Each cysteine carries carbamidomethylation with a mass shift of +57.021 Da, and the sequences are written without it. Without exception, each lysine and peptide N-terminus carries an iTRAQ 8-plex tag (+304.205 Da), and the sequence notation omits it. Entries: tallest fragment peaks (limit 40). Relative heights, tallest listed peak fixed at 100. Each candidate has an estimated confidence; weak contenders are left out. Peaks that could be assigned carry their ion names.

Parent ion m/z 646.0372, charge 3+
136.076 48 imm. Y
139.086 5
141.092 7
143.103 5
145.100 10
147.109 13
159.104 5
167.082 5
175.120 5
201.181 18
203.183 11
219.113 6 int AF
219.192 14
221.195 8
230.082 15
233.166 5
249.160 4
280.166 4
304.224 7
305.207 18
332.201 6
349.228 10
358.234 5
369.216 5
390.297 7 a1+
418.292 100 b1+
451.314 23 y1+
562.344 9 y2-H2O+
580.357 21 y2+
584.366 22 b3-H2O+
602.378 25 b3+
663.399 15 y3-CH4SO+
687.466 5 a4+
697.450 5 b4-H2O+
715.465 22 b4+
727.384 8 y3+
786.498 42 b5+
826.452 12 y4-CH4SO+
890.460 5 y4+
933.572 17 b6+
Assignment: LPSLAFLYM(+15.99)EK (near certain, 99%)
Modifications: oxidation on M9; Precursor error: -5.3 ppm; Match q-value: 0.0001; From protein: Proline and arginine rich end leucine rich repeat protein (PRELP, A0A8C2R371); Measured neutral mass: 1935.090 Da; Order taken from the database: P2-S3

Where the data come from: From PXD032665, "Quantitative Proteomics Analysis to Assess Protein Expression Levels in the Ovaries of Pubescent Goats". The sample was prepared from Capra hircus. Recorded for this sample: strain: Anhui white goat; material: ovary; itraq mix: prepubertal and pubertal ovaries. Digestion of the proteins employed trypsin. Acquired on Q Exactive HF.